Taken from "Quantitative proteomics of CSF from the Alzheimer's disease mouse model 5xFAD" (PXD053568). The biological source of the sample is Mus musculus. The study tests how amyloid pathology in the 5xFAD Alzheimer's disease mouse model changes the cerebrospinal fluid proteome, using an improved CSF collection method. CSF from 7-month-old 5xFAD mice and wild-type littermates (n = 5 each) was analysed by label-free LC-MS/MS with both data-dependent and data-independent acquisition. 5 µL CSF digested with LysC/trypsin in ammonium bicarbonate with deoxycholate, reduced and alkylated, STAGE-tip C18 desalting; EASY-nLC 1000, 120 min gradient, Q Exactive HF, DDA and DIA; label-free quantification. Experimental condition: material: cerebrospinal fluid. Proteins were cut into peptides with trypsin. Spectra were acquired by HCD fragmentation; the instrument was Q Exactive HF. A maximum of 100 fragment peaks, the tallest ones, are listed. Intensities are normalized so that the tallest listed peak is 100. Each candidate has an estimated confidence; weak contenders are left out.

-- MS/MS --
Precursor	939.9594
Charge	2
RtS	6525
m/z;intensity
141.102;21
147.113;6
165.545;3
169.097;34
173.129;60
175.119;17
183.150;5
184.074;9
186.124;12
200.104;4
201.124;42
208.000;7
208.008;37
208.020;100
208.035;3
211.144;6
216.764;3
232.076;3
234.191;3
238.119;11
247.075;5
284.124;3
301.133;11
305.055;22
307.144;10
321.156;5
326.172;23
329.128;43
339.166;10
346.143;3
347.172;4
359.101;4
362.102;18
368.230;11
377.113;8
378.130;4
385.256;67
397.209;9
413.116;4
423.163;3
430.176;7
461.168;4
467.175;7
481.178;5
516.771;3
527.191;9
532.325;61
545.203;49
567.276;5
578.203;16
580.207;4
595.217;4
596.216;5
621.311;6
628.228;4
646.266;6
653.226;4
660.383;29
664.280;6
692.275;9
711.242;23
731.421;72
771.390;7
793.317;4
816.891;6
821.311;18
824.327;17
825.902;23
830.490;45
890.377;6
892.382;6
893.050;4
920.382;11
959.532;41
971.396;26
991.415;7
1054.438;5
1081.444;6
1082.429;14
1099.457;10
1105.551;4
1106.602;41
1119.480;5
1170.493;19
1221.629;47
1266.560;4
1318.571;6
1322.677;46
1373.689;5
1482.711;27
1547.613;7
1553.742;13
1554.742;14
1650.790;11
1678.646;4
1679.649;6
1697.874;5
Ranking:
#1 (+27.99)-SIPAC(+57.02)TDFEVAQFPLR 80%
#2 S(+27.99)IPAC(+57.02)TDFEVAQFPLR 10%
Source protein: SPARC-like protein 1 (Sparcl1, P70663) | Residues: 497-512 | Taxon: Mus musculus | Neutral mass: 1877.904 Da
Annotated peaks under the best match:
  141.102 internal PA-CO
  169.097 internal PA
  175.119 y(1)
  183.150 internal IP-CO
  200.104 internal AQ
  201.124 a(2)
  211.144 internal IP
  232.076 internal AC(+57.02)
  326.172 b(3)
  329.128 internal PAC(+57.02)
  347.172 internal AQF
  359.101 internal C(+57.02)TD-H2O
  368.230 y(3)-NH3
  377.113 internal C(+57.02)TD
  385.256 y(3)
  397.209 b(4)
  430.176 internal PAC(+57.02)T
  532.325 y(4)
  545.203 internal PAC(+57.02)TD
  660.383 y(5)
  692.275 internal PAC(+57.02)TDF
  731.421 y(6)
  816.891 y(14)-H2O^2
  825.902 y(14)^2
  830.490 y(7)
  892.382 a(8)
  920.382 b(8)
  959.532 y(8)
  1106.602 y(9)
  1221.629 y(10)
  1322.677 y(11)
  1482.711 y(12)
  1553.742 y(13)
  1554.742 y(13) iso1
  1650.790 y(14)